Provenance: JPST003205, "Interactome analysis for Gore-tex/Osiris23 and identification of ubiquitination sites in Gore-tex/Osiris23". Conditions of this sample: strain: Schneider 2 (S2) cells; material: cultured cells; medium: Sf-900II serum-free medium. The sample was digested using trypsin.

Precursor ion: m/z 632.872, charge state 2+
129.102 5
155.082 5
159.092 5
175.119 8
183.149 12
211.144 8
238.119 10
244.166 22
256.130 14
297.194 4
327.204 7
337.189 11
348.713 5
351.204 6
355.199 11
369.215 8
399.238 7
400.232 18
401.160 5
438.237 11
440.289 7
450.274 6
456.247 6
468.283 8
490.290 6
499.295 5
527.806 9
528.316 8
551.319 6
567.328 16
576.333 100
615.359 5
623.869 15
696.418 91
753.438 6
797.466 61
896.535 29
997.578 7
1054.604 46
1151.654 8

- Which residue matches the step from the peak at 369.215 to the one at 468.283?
  The two peaks differ by 99.068; this matches valine (V), residue mass 99.068.

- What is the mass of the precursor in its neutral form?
  With 1.00728 as the proton mass, (m/z − 1.00728) × 2 = 1263.729 Da.

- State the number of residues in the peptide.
  Residue count: 12.

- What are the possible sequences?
  LPGTVTPAKPQR
Probability: 99%
Next best: none close

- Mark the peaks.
  175.119 is y1, 400.232 is y3, 696.418 is y6, 348.713 is y6^2, 797.466 is y7, 399.238 is y7^2, 896.535 is y8, 997.578 is y9, 499.295 is y9^2, 1054.604 is y10, 527.806 is y10^2, 1151.654 is y11, 576.333 is y11^2, 211.144 is b2, 369.215 is b4, 468.283 is b5, 490.290 is y9-H2O^2, 567.328 is y11-H2O^2, 351.204 is b4-H2O, 450.274 is b5-H2O, 551.319 is b6-H2O, 183.149 is a2, 440.289 is a5, 623.869 is prec-H2O^2, 155.082 is int. PG, 238.119 is int. PGT-H2O, 256.130 is int. PGT, 297.194 is int. PAK, 355.199 is int. PGTV, 456.247 is int. PGTVT

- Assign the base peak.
  Assignment for m/z 576.333: y11^2, i.e. the last 11 residues (PGTVTPAKPQR), charge 2+.

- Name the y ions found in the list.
  y1, y3, y6, y7, y8, y9, y10 and y11.

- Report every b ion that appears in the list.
  b2, b4 and b5.